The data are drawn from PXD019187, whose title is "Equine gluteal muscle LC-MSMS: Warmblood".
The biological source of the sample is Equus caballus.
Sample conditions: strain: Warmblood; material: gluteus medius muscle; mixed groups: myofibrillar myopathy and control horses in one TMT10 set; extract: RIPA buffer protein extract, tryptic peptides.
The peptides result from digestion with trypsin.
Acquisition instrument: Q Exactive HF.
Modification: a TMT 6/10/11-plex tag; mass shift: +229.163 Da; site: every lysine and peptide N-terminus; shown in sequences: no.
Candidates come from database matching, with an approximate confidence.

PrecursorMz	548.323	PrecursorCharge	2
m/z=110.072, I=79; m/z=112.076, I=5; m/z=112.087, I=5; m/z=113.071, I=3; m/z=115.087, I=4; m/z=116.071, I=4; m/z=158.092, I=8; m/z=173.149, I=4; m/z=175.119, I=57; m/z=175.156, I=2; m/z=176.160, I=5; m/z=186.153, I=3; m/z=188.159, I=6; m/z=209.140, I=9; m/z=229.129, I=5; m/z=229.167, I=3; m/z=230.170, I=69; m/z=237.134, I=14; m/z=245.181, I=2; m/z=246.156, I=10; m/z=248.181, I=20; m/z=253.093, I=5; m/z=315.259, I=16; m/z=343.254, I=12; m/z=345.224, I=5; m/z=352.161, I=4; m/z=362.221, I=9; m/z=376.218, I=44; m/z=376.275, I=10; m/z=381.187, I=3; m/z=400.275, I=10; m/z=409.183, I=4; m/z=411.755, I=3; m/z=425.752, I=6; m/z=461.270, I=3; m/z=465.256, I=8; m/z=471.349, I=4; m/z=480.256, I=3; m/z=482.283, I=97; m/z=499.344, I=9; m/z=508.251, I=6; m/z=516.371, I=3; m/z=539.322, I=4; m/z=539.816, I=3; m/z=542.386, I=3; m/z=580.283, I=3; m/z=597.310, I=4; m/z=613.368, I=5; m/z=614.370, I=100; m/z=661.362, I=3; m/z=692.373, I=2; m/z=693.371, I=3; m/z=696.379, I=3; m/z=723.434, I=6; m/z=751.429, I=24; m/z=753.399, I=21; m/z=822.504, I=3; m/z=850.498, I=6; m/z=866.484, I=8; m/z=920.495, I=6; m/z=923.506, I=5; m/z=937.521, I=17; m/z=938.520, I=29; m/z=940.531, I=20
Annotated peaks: 175.119 [y1], 246.156 [y2], 345.224 [y3], 482.283 [y4], 597.310 [y5], 696.379 [y6], 753.399 [y7], 343.254 [b1], 400.275 [b2], 499.344 [b3], 614.370 [b4], 751.429 [b5], 376.218 [b5++], 850.498 [b6], 425.752 [b6++], 461.270 [b7++], 158.092 [y1-NH3], 229.129 [y2-NH3], 465.256 [y4-NH3], 580.283 [y5-NH3], 315.259 [a1], 471.349 [a3], 723.434 [a5], 822.504 [a6], 539.322 [parent-H2O++], 539.816 [parent-NH3++], 209.140 [internal HV-CO], 237.134 [internal HV], 253.093 [internal DH], 352.161 [internal VDH], 409.183 [internal GVDH], 110.072 [H immonium], 112.087 [R-NH3 immonium], 230.170 [whole tag]
Top hit: IGVDHVAR
Posterior probability: 99%
Intensity explained: 77%
Backbone bonds with an ion: 7 of 7
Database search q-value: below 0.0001
Stretches of unproven order: none